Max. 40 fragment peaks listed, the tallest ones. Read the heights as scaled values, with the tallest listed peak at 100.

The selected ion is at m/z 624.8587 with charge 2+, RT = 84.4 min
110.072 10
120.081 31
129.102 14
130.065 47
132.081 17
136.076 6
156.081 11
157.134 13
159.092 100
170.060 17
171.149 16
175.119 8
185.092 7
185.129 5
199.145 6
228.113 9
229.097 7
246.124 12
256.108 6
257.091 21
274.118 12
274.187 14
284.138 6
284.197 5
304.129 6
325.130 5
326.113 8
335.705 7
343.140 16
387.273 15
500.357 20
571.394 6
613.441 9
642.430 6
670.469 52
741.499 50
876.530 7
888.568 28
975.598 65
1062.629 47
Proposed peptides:
1. WSSFAGLLIRV, probability 99%
Theoretical neutral mass: 1247.7026 Da
Error: +0.2 ppm
Observed mass: 1247.703 Da
Peak assignments:
159.092,imm(W)
975.598,y_9
670.469,y_6
741.499,y_7
1062.629,y_10
120.081,imm(F)
888.568,y_8
500.357,y_4
343.140,b_3-H2O
387.273,y_3
274.187,y_2
274.118,b_2
246.124,a_2
613.441,y_5
256.108,b_2-H2O
284.197,int(GLL)

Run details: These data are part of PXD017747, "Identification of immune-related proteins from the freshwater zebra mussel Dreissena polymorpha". Sample organism: Dreissena polymorpha. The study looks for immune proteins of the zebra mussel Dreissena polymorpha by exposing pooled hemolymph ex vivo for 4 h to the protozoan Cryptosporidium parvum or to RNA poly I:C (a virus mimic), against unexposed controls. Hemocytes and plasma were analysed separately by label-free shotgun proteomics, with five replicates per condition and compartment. Digested with trypsin. What were the spectra measured on? Q Exactive HF.